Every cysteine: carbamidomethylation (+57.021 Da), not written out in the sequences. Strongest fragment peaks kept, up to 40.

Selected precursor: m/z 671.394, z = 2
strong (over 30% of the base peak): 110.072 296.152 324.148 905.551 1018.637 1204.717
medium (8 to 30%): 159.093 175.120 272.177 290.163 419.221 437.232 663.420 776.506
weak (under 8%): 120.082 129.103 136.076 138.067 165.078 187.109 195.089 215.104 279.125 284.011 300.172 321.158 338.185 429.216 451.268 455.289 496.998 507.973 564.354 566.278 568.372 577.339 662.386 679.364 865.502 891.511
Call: HWIEIVLLYR, 99%
PTMs: none
Chemical formula: C66H100N16O14
Matched intensity: 90%
Backbone bonds with an ion: 9 of 9
Organism: Homo sapiens
Measured neutral mass: 1340.773 Da
Stretches of unproven order: none
What each peak is:
m/z 175.120: y1
m/z 338.185: y2
m/z 451.268: y3
m/z 564.354: y4
m/z 663.420: y5
m/z 776.506: y6
m/z 905.551: y7
m/z 1018.637: y8
m/z 1204.717: y9
m/z 324.148: b2
m/z 437.232: b3
m/z 566.278: b4
m/z 679.364: b5
m/z 891.511: b7
m/z 321.158: y2-NH3
m/z 419.221: b3-H2O
m/z 296.152: a2
m/z 662.386: p-H2O++
m/z 272.177: internal WI-CO
m/z 300.172: internal WI
m/z 429.216: internal WIE
m/z 455.289: internal IEIV
m/z 110.072: H immonium
m/z 136.076: Y immonium
m/z 159.093: W immonium

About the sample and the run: Sample species: Homo sapiens. The sample was digested using trypsin. Spectra were acquired by HCD fragmentation.